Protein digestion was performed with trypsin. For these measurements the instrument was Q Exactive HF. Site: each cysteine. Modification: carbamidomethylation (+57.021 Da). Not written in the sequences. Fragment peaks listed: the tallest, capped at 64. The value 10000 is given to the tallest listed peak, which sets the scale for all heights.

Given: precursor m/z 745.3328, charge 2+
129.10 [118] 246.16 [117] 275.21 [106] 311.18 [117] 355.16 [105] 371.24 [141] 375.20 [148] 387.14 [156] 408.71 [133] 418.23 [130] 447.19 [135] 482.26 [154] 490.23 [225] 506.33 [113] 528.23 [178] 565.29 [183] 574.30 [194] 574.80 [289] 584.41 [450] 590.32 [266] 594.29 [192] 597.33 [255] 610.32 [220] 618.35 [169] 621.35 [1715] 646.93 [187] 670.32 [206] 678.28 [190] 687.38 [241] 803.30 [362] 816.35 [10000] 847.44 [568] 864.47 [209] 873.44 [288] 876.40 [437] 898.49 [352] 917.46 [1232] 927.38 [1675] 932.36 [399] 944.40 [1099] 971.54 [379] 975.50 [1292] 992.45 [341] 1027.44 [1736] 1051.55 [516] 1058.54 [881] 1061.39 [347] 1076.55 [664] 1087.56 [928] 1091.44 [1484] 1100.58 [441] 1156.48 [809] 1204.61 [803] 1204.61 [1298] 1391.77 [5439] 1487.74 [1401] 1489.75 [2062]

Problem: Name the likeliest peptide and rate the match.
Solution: VGLEM(+15.99)QPNDDEAR
Confidence: firm, 99%
Runners-up: none close

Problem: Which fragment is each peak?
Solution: 129.10 (a2), 246.16 (y2), 375.20 (y3), 447.19 (internal-GLEM(+15.99)), 482.26 (b5-CH4SO), 490.23 (y4), 610.32 (b6-CH4SO), 816.35 (y7), 927.38 (y8-NH3), 944.40 (y8), 1027.44 (y9-CH4SO), 1091.44 (y9), 1156.48 (y10-CH4SO)

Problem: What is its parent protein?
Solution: Photosystem-II repair protein (REP27, A1YSB4), residues 84 to 96.

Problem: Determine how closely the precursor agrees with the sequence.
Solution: Compared with the calculated m/z (745.3330), the error amounts to -0.3 ppm.

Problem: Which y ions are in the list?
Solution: y2, y3, y4, y7, y8 and y9.

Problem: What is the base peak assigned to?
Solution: The ion y7 gives the peak at m/z 816.35; it corresponds to the last 7 residues (PNDDEAR), charge 1+.